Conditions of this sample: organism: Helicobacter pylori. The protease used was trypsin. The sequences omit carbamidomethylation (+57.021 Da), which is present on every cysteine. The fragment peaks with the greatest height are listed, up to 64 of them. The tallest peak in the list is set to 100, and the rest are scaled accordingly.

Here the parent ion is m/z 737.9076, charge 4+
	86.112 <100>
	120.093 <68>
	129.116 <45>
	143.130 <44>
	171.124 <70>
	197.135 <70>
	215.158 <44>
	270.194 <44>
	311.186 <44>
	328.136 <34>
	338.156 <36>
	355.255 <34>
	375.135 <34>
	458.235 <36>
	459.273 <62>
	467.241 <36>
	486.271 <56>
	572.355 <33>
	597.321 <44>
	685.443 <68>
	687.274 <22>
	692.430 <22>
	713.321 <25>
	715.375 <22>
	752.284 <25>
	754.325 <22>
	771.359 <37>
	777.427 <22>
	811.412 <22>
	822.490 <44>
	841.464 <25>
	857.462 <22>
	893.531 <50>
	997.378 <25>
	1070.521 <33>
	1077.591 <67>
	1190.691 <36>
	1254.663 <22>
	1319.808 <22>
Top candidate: GIVVMNIPTANTIAAVELTM(+15.99)AHLINAVR (85%)
Chemical formula: C129H222N36O38S2
Monoisotopic mass: 2947.5987 Da
Mass error: +0.9 ppm
Intensity explained: 27%
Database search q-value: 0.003
Order not fixed by the main ion series: G1-A14, A15-E17, L18-M20, N25-R28
Fragment matches:
129.116,imm R
459.273,y4
572.355,y5
597.321,b6-NH3
685.443,y6
777.427,y14^2+
822.490,y7
893.531,y8
1190.691,y11-CH4SO
1254.663,y11